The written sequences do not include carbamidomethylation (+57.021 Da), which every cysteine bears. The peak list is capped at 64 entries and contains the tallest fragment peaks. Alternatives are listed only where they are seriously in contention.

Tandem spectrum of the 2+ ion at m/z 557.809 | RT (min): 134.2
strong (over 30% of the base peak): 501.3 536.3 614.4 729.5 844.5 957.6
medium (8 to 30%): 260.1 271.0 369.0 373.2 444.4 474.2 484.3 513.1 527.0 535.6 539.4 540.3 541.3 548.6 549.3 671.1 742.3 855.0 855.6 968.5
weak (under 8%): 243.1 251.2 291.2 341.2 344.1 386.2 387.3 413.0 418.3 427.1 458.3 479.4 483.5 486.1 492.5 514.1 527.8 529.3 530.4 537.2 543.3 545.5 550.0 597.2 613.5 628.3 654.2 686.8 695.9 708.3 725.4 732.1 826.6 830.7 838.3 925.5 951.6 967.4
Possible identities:
1. (carb)-NIDDLGALLK [favoured, 80%]
Neutral mass: 1113.603 Da
Marked peaks:
y8	844.5
y5 or b4	501.3
y9	957.6
y7	729.5
y6	614.4
p-H2O++	548.6
y3	373.2
b9	968.5
b6	671.1
b7	742.3
b2	271.0
y4	444.4
y5-NH3 or b4-NH3	484.3
y2	260.1
b3-NH3	369.0
b8	855.6
b5-NH3	597.2
y8-H2O	826.6
b9-NH3	951.6
b7-NH3	725.4
b6-NH3	654.2
b3	386.2
b8-NH3	838.3

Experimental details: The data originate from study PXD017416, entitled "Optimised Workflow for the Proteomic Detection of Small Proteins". organism=Bacillus subtilis subsp. subtilis str. 168. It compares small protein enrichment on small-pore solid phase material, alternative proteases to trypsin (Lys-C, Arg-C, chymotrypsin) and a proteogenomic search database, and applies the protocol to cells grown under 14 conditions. Sample conditions: strain: 168 trp+; material: cells; extract: Lys-C digest; method: LTQ Orbitrap Elite, CID. The proteins were cleaved with trypsin. Spectra were acquired by CID fragmentation. Fragment m/z values are accurate only to about 0.5.